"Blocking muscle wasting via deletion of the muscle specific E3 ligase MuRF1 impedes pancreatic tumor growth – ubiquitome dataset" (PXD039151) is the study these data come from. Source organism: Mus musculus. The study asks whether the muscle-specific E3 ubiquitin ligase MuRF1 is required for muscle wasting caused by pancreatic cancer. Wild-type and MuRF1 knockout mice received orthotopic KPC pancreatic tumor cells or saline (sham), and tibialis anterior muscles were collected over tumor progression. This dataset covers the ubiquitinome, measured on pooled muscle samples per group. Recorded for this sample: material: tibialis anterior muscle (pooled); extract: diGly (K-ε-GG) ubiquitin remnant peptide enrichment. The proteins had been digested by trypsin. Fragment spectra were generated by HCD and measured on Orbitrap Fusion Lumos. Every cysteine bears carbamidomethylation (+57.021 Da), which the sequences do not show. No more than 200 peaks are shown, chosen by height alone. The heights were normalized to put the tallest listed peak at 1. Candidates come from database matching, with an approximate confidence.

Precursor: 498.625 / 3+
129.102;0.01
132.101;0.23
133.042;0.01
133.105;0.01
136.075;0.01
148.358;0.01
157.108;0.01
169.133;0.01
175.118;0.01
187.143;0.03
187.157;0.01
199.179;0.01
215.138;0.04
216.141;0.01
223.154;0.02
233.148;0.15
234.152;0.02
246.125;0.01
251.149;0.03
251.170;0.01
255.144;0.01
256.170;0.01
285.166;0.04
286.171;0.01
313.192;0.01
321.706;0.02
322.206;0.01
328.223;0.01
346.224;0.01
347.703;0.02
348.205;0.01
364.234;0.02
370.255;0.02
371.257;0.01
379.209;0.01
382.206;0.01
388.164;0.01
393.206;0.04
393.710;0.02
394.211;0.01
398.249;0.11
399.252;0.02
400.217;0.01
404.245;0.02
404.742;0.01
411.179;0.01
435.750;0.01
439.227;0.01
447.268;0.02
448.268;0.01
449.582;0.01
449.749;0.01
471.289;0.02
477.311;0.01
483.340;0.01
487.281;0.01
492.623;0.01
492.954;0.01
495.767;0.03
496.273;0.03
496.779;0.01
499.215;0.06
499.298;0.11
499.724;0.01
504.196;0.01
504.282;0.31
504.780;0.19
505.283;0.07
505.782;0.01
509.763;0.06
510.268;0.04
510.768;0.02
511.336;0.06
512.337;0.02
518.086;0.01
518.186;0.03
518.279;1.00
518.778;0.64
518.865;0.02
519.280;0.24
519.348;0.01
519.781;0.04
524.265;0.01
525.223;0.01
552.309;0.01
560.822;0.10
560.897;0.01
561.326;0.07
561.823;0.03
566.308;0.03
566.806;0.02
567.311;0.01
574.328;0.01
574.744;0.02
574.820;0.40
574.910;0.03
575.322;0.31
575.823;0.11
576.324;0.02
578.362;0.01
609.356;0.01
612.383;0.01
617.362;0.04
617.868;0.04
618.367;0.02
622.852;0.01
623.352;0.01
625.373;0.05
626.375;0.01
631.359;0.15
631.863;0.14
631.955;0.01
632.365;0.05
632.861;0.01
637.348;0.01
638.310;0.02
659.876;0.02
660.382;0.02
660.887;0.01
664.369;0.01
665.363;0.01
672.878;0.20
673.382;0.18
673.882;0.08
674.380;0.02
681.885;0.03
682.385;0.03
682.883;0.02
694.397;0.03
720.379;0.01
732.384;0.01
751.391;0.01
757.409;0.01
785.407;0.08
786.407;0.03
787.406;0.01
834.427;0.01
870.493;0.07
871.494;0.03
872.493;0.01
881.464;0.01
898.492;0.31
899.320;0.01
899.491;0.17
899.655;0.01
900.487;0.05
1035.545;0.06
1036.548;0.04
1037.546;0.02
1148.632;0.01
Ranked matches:
* RQLLNCLHIITL | 0.99
Explained intensity: 77%
Bonds covered: 10 of 11
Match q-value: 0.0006
Neutral mass: 1492.853 Da
Termini: one end was not made by the enzyme
Order not fixed by the main ion series: R1-Q2
Assignments: 132.10 (y1); 233.15 (y2); 285.17 (b2); 398.25 (b3); 511.34 (b4); 256.17 (b4(2+)); 625.37 (b5); 313.19 (b5(2+)); 785.41 (b6); 393.21 (b6(2+)); 898.49 (b7); 449.75 (b7(2+)); 1035.55 (b8); 518.28 (b8(2+)); 1148.63 (b9); 574.82 (b9(2+)); 631.36 (b10(2+)); 681.89 (b11(2+)); 215.14 (y2-18); 328.22 (y3-18); 578.36 (y5-18); 346.22 (y6-18(2+)); 881.46 (b7-17); 509.76 (b8-17(2+)); 566.31 (b9-17(2+)); 622.85 (b10-17(2+)); 672.88 (b11-18(2+)); 370.26 (a3); 483.34 (a4); 757.41 (a6); 870.49 (a7); 492.62 (p-18(3+)); 492.95 (p-17(3+)); 223.15 (LH-28 internal); 251.15 (LH internal); 364.23 (LHI internal); 388.16 (LNC internal); 411.18 (CLH internal); 524.27 (CLHI internal); 525.22 (NCLH internal); 133.04 (imm(C(cam))); 133.11 (y1 iso1); 216.14 (y2-18 iso1); 234.15 (y2 iso1); 286.17 (b2 iso1); 371.26 (a3 iso1); 393.71 (b6(2+) iso1); 394.21 (b6(2+) iso2); 399.25 (b3 iso1); 510.27 (b8-17(2+) iso1); 510.77 (b8-17(2+) iso2); 512.34 (b4 iso1); 518.78 (b8(2+) iso1); 519.28 (b8(2+) iso2); 519.78 (b8(2+) iso3); 566.81 (b9-17(2+) iso1); 567.31 (b9-17(2+) iso2); 575.32 (b9(2+) iso1); 575.82 (b9(2+) iso2); 576.32 (b9(2+) iso3); 623.35 (b10-17(2+) iso1); 626.38 (b5 iso1); 631.86 (b10(2+) iso1); 632.37 (b10(2+) iso2); 632.86 (b10(2+) iso3); 673.38 (b11-18(2+) iso1); 673.88 (b11-18(2+) iso2); 674.38 (b11-18(2+) iso3); 682.39 (b11(2+) iso1); 682.88 (b11(2+) iso2); 786.41 (b6 iso1); 787.41 (b6 iso2); 871.49 (a7 iso1); 872.49 (a7 iso2); 899.49 (b7 iso1); 900.49 (b7 iso2); 1036.55 (b8 iso1); 1037.55 (b8 iso2)